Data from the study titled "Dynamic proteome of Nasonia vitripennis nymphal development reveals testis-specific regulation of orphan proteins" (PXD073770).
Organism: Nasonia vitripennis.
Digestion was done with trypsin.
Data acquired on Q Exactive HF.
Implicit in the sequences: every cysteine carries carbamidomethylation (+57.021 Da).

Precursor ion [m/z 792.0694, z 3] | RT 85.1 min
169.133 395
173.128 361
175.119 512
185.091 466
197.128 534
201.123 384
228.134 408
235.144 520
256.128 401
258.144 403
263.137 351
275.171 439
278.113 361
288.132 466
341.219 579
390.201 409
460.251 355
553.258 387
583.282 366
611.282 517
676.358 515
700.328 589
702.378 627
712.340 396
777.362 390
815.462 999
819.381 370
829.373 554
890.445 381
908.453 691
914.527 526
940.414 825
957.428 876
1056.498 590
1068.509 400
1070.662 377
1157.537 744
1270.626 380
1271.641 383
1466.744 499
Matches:
* VYGAGYPSLPVLTVQEFYDQK (almost certain, 99%)
Modifications: none; Molecular formula: C112H164N24O33; Calculated monoisotopic mass: 2373.1893 Da; Error: -1.2 ppm; Backbone bonds with an ion: 12 of 20; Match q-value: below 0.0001; Protein match: Immunoglobulin-binding protein 1 (100123895, A0A7M7G8Z2); Location: 270-290; Species: Nasonia vitripennis; Order not fixed by the main ion series: V1-Y2, G3-Y6, P7-L9, P10-V11, Q20-K21
Peak assignments:
169.133 395 internal PV-CO
173.128 361 internal SL-CO
175.119 512 ?
185.091 466 internal PS
197.128 534 internal PV
201.123 384 internal SL
228.134 408 internal VQ
235.144 520 a2
256.128 401 ?
258.144 403 y2-NH3
263.137 351 b2
275.171 439 y2
278.113 361 ?
288.132 466 ?
341.219 579 ?
390.201 409 y3
460.251 355 ?
553.258 387 y4
583.282 366 a6
611.282 517 b6
676.358 515 y11-H2O 2+
700.328 589 y5
702.378 627 ?
712.340 396 ?
777.362 390 b8-H2O
815.462 999 ?
819.381 370 ?
829.373 554 y6
890.445 381 b9-H2O
908.453 691 b9
914.527 526 ?
940.414 825 y7-NH3
957.428 876 y7
1056.498 590 y8
1068.509 400 ?
1070.662 377 ?
1157.537 744 y9
1270.626 380 y10
1271.641 383 ?
1466.744 499 y12